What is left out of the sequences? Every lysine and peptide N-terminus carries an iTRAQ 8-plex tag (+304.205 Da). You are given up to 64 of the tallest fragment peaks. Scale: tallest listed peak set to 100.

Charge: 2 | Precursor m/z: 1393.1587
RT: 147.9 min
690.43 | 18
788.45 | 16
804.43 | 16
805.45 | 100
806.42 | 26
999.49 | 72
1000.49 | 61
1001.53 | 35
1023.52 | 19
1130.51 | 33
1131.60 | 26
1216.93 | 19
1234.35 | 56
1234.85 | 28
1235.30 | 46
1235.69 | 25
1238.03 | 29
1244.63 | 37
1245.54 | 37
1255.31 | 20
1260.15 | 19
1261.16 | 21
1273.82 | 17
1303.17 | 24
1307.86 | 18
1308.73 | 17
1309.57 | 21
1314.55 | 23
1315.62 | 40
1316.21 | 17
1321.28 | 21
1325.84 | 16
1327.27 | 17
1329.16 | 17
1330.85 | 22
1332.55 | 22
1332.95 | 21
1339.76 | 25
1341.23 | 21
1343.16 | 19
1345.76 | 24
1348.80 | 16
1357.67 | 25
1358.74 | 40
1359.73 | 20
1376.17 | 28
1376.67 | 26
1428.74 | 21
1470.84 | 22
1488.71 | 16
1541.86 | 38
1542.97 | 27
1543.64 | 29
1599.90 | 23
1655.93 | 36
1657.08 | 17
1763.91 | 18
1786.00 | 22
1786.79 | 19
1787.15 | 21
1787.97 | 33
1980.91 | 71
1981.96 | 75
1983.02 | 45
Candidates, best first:
#1 EQQN[Deamidated]AFYEILNMPNLNEEQR (95%)
Modified residues: deamidation on N4; Molecular formula: C113[13C]7H185N32[15N]O41S; Theoretical neutral mass: 2784.3332 Da; Precursor error: -10.9 ppm; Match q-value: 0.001; Protein match: Immunoglobulin G-binding protein A (spa, P38507); Protein's organism: Staphylococcus aureus
Ion assignments:
690.43: b3
788.45: y6
805.45: b4
806.42: b4 isotope
999.49: y8
1023.52: b6
1130.51: y9
1131.60: y9 isotope
1244.63: y10
1245.54: y10 isotope
1315.62: b8
1357.67: y11
1428.74: b9
1470.84: y12
1541.86: b10
1542.97: b10 isotope
1599.90: y13
1655.93: b11
1657.08: b11 isotope
1980.91: y16
1981.96: y16 isotope

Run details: The sample is from Mus musculus. The sample: strain: Ht22; material: cells; extract: PI3K p85 immunoprecipitate; mixed channels: astrocyte conditioned media x3, cell-free media x3, blocking-peptide negative control. The digestion used trypsin. The fragmentation method was CID, and the measurements were made on Orbitrap Fusion. Fragment masses are of low resolution, good to about 0.5 m/z.